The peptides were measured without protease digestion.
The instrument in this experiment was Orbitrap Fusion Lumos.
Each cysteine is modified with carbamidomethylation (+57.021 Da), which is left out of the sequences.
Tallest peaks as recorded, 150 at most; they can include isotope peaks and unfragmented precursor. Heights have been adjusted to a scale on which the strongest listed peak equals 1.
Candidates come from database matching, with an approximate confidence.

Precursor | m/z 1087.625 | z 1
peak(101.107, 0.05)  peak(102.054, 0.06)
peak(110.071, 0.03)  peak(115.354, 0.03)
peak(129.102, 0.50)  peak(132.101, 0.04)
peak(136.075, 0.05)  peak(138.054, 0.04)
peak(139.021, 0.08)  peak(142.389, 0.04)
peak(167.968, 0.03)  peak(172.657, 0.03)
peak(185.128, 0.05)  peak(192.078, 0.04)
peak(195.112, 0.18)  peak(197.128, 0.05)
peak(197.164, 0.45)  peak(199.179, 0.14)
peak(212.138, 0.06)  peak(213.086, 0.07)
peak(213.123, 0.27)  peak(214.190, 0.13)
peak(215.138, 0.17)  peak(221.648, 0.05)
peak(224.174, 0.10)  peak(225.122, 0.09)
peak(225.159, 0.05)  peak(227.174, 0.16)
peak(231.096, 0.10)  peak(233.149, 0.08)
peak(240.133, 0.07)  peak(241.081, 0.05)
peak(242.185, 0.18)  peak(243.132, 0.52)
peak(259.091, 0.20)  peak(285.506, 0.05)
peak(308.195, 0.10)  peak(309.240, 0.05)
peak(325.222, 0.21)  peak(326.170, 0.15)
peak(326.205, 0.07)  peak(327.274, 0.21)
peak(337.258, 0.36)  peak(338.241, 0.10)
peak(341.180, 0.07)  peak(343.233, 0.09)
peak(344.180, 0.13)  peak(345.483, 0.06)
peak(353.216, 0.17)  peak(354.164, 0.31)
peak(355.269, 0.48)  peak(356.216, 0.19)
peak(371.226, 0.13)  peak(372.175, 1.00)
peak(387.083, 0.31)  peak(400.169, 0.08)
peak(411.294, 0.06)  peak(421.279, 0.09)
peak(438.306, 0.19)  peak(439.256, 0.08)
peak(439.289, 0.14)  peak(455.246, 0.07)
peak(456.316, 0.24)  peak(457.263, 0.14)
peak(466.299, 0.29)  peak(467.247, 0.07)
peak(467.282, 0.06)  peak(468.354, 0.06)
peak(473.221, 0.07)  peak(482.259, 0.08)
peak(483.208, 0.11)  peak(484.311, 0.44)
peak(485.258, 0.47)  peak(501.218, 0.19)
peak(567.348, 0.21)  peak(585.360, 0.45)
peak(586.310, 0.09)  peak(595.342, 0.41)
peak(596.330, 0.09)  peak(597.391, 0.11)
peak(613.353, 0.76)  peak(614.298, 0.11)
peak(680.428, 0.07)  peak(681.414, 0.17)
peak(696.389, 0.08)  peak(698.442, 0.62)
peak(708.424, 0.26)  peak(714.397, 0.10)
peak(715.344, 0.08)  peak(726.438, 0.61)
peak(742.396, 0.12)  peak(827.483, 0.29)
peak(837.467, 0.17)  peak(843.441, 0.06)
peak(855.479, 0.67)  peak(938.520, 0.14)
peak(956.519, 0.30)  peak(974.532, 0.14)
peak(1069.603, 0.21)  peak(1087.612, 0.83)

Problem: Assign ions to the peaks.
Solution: 132.101 = y1, 233.149 = y2, 242.185 = b2, 355.269 = b3, 484.311 = b4, 613.353 = b5, 726.438 = b6, 855.479 = b7, 956.519 = b8, 215.138 = y2-H2O, 344.180 = y3-H2O, 457.263 = y4-H2O, 586.310 = y5-H2O, 715.344 = y6-H2O, 466.299 = b4-H2O, 467.282 = b4-NH3, 595.342 = b5-H2O, 596.330 = b5-NH3, 708.424 = b6-H2O, 837.467 = b7-H2O, 938.520 = b8-H2O, 101.107 = a1, 214.190 = a2, 327.274 = a3, 456.316 = a4, 585.360 = a5, 698.442 = a6, 827.483 = a7, 1069.603 = precursor-H2O, 354.164 = int. IEE-H2O, 356.216 = int. LIE, 372.175 = int. IEE, 473.221 = int. ELET, 485.258 = int. LIEE, 501.218 = int. EELE, 102.054 = Imm-E

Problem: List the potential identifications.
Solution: KLIEELETL
How sure: 99%

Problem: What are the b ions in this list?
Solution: b2, b3, b4, b5, b6, b7 and b8.

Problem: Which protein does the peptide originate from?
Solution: cAMP-responsive element modulator (CREM, Q03060, Homo sapiens), residues 327 to 335.